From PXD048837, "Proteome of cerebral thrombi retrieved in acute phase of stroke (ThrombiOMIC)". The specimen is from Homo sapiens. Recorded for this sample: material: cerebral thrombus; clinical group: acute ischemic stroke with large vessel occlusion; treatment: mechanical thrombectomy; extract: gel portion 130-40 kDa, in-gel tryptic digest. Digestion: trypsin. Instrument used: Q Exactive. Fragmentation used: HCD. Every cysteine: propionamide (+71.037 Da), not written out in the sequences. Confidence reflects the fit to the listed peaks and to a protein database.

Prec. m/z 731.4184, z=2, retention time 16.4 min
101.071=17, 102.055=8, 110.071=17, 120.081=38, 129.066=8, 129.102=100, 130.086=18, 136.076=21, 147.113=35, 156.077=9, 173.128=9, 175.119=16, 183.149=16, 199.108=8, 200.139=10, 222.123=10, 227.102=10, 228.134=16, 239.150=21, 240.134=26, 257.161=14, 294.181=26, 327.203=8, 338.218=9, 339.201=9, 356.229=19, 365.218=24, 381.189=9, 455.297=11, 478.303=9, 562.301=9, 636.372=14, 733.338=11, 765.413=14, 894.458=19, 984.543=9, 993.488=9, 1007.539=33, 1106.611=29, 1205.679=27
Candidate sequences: {"KQVVLEEGTIAFK": 0.99}
PTMs: none; Calculated mass: 1460.8239 Da; Matched intensity: 78%; Bonds covered: 10 of 12; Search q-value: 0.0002; Source protein: Platelet glycoprotein 4 (CD36, P16671); Protein positions: 40-52; Organism: Homo sapiens; Observed mass: 1460.822 Da
Peak assignments:
101.071=17 imm. Q, 102.055=8 imm. E, 110.071=17 unknown, 120.081=38 imm. F, 129.066=8 unknown, 129.102=100 y1-H2O+, 130.086=18 y1-NH3+, 136.076=21 unknown, 147.113=35 y1+, 156.077=9 unknown, 173.128=9 unknown, 175.119=16 unknown, 183.149=16 unknown, 199.108=8 unknown, 200.139=10 int QV-CO, 222.123=10 unknown, 227.102=10 unknown, 228.134=16 int QV, 239.150=21 b2-H2O+, 240.134=26 b2-NH3+, 257.161=14 b2+, 294.181=26 y2+, 327.203=8 int QVV, 338.218=9 b3-H2O+, 339.201=9 b3-NH3+, 356.229=19 b3+, 365.218=24 y3+, 381.189=9 unknown, 455.297=11 b4+, 478.303=9 y4+, 562.301=9 unknown, 636.372=14 y6+, 733.338=11 unknown, 765.413=14 y7+, 894.458=19 y8+, 984.543=9 b9+, 993.488=9 unknown, 1007.539=33 y9+, 1106.611=29 y10+, 1205.679=27 y11+